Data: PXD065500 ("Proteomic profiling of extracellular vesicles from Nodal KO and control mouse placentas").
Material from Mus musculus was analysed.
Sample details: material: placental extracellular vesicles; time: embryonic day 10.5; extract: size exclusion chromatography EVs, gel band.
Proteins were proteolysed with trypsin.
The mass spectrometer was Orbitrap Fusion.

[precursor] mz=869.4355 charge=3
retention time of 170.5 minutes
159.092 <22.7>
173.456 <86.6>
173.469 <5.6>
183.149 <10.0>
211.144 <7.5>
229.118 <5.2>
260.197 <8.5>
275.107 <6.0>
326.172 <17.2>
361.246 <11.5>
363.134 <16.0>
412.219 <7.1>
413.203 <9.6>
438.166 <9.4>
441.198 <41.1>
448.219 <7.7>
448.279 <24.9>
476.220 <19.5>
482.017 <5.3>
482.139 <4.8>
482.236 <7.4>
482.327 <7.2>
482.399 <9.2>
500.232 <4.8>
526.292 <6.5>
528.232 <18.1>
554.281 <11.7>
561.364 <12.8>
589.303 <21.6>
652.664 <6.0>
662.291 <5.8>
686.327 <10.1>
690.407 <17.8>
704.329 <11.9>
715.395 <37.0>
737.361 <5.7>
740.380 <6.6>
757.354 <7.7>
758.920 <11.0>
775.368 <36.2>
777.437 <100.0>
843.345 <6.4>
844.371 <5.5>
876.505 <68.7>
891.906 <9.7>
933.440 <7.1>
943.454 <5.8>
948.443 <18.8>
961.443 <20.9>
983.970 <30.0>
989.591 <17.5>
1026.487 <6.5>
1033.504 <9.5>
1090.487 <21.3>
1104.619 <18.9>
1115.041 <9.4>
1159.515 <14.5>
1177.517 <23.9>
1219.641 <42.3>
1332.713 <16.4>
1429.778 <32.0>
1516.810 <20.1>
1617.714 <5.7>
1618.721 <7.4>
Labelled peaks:
  260.197 y2
  361.246 y3
  448.279 y4
  561.364 y5
  690.407 y6
  777.437 y7
  876.505 y8
  989.591 y9
  1104.619 y10
  1219.641 y11
  1332.713 y12
  1429.778 y13
  715.395 y13++
  1516.810 y14
  758.920 y14++
  363.134 b4
  476.220 b5
  589.303 b6
  704.329 b7
  775.368 b8
  961.443 b9
  1090.487 b10
  1177.517 b11
  1617.714 b15
  412.219 b5-CH4SO
  686.327 b7-H2O
  757.354 b8-H2O
  1026.487 b10-CH4SO
  1159.515 b11-H2O
  448.219 a5
  933.440 a9
  183.149 internal-PL-CO
  211.144 internal-PL
  229.118 internal-LD
  326.172 internal-PLD
  413.203 internal-SPLD
  441.198 internal-PLDD
  554.281 internal-PLDDL
  159.092 immonium W
  1618.721 b15 iso1
Peptide call: SGAM(+15.99)ILDAWESPLDDLVSELSTIK (very strong)
PTMs: oxidation on M4
Calculated monoisotopic mass: 2605.2833 Da
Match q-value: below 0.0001
Neutral mass: 2605.285 Da